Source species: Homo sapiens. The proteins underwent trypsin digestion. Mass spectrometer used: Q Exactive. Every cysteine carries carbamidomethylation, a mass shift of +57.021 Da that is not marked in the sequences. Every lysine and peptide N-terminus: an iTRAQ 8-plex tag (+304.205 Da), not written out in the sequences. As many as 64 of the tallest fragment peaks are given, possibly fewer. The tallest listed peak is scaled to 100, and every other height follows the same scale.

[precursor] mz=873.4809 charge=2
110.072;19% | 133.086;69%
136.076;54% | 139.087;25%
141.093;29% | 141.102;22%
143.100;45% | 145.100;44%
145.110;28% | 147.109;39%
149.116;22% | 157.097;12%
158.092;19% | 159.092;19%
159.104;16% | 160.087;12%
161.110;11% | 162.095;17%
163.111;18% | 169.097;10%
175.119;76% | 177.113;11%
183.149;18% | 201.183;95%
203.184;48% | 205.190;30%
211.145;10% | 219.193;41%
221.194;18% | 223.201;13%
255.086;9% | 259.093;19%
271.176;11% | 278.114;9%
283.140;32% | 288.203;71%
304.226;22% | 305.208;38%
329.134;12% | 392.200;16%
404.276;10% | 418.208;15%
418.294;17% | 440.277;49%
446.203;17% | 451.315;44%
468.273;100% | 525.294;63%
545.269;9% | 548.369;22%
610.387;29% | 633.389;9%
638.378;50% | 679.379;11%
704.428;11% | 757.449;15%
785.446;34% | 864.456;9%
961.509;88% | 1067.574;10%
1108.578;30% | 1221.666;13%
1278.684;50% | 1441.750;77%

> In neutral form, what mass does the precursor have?
It comes to 1744.947 Da, via (m/z − 1.00728) × 2.

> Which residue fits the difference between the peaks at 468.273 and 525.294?
The separation is 57.021, consistent with glycine (G) at residue mass 57.021.

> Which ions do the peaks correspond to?
468.273 [b1] | 961.509 [y8] | 1441.750 [b10-NH3] | 175.119 [y1] | 288.203 [y2] | 525.294 [b2] | 136.076 [imm Y] | 1278.684 [y11] | 638.378 [b3] | 440.277 [a1] | 785.446 [b4] | 283.140 [PAN internal] | 1108.578 [y9] | 610.387 [a3] | 141.102 [PA-CO internal] | 158.092 [y1-NH3] | 446.203 [PANY internal] | 757.449 [a4] | 1221.666 [y10] | 271.176 [y2-NH3] | 679.379 [y5] | 169.097 [PA internal] | 1067.574 [b7] | 864.456 [y7] | 545.269 [PANYV internal] | 278.114 [NY internal]

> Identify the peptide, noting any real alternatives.
* YGLFPANYVELR, 99%

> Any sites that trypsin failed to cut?
Zero.